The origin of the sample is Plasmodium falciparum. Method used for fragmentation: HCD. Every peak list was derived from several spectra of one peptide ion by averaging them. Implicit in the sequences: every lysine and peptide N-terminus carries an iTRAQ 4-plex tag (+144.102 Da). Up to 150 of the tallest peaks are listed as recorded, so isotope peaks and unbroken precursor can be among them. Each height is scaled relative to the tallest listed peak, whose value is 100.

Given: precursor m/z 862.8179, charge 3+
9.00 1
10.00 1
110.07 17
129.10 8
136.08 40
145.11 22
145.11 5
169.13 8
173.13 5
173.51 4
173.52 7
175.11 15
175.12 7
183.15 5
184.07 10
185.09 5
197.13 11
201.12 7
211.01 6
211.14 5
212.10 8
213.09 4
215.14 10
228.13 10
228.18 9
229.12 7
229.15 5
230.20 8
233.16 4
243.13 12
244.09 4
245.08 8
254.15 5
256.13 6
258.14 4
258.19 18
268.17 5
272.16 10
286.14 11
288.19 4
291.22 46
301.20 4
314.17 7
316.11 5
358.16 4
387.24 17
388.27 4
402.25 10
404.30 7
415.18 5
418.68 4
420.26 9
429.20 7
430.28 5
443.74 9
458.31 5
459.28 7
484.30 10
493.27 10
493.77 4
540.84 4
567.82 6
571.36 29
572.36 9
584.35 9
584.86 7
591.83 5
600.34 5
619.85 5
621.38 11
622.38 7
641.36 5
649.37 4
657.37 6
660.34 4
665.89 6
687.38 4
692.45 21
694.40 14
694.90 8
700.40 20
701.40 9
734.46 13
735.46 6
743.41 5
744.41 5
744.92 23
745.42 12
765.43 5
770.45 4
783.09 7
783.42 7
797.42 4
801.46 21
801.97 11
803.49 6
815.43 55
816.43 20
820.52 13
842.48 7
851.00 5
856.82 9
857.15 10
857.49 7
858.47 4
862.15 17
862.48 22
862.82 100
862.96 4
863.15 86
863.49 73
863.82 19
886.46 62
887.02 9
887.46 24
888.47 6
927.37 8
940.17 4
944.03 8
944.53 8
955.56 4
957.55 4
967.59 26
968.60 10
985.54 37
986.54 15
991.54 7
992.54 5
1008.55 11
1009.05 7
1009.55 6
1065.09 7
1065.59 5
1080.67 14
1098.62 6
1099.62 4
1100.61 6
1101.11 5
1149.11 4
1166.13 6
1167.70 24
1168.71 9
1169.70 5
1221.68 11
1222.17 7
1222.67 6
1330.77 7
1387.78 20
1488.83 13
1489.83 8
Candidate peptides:
* LEALEDAVLTGYSLFQKEK [0.99]
Calculated monoisotopic mass: 2585.4318 Da | Bond coverage: 18 of 18 | Species: Plasmodium falciparum
Annotated peaks: 136.08 = imm(Y), 145.11 = tag ion, 173.13 = internal SL-CO, 197.13 = internal LT-H2O, 201.12 = internal SL, 215.14 = internal LT, 230.20 = a1, 243.13 = internal LE, 245.08 = internal ED, 254.15 = internal LTG-H2O, 258.19 = b1, 272.16 = internal LTG, 286.14 = internal DAV, 291.22 = y1, 314.17 = internal EAL, 316.11 = internal EDA, 358.16 = internal LED, 387.24 = b2, 402.25 = y2-H2O, 415.18 = internal EDAV, 420.26 = y2, 429.20 = internal ALED, 430.28 = a3, 484.30 = y5 2+, 540.84 = y6 2+, 571.36 = b4, 572.36 = b4 isotope, 584.35 = y7 2+, 584.86 = y7 2+ isotope, 657.37 = y8-NH3 2+, 665.89 = y8 2+, 692.45 = y3, 694.40 = y9 2+, 694.90 = y9 2+ isotope, 700.40 = b5, 701.40 = b5 isotope, 744.92 = y10 2+, 745.42 = y10 2+ isotope, 797.42 = b6-H2O, 801.46 = y11 2+, 801.97 = y11 2+ isotope, 803.49 = y4-NH3, 815.43 = b6, 816.43 = b6 isotope, 820.52 = y4, 842.48 = y12-NH3 2+, 851.00 = y12 2+, 856.82 = p-H2O 3+, 857.15 = p-H2O 3+ isotope, 857.49 = p-H2O 3+ 2nd isotope, 858.47 = a7, 862.82 = p 3+, 863.15 = p 3+ isotope, 863.49 = p 3+ 2nd isotope, 863.82 = p 3+ 3rd isotope, 886.46 = b7, 887.46 = b7 isotope, 888.47 = b7 2nd isotope, 944.03 = y14 2+, 944.53 = y14 2+ isotope, 957.55 = a8, 967.59 = y5, 968.60 = y5 isotope, 985.54 = b8, 986.54 = b8 isotope, 1008.55 = y15 2+, 1009.05 = y15 2+ isotope, 1009.55 = y15 2+ 2nd isotope, 1065.09 = y16 2+, 1065.59 = y16 2+ isotope, 1080.67 = y6, 1098.62 = b9, 1099.62 = b9 isotope, 1100.61 = y17 2+, 1101.11 = y17 2+ isotope, 1167.70 = y7, 1168.71 = y7 isotope, 1169.70 = y7 2nd isotope, 1330.77 = y8, 1387.78 = y9, 1488.83 = y10, 1489.83 = y10 isotope